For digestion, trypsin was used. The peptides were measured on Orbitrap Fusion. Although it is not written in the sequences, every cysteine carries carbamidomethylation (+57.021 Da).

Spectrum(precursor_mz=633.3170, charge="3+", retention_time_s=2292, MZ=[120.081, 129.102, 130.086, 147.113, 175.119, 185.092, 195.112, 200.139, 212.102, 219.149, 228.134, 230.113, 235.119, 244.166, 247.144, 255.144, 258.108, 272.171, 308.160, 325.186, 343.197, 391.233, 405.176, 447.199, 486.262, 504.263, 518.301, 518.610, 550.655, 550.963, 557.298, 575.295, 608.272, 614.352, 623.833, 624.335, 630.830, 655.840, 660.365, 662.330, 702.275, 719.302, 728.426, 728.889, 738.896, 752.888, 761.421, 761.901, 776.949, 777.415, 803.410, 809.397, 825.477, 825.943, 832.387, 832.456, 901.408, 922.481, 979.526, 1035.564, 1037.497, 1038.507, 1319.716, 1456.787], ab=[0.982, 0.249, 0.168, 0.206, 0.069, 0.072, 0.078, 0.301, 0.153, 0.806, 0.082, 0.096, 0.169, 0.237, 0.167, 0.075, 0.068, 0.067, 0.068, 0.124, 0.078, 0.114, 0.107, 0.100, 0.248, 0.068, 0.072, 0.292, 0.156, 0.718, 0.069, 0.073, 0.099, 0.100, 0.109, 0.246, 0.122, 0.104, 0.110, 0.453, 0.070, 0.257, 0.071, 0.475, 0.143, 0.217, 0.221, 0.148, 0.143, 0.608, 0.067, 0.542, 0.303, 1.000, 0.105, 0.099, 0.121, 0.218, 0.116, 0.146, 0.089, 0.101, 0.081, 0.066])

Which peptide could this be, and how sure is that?
  KMSDEQLSFAFEQIPK (prob. 0.99)

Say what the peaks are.
147.113	y1
244.166	y2
614.352	y5
761.421	y6
832.456	y7
979.526	y8
719.302	b6
832.387	b7
129.102	y1-H2O
130.086	y1-NH3
702.275	b6-NH3
901.408	b8-H2O
405.176	FEQ internal
120.081	immonium F

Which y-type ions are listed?
y1, y2, y5, y6, y7 and y8.

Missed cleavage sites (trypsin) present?
1: after K1.

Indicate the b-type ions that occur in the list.
b6 and b7.

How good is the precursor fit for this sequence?
The m/z calculates to 633.3170, so the error is 0.0 ppm.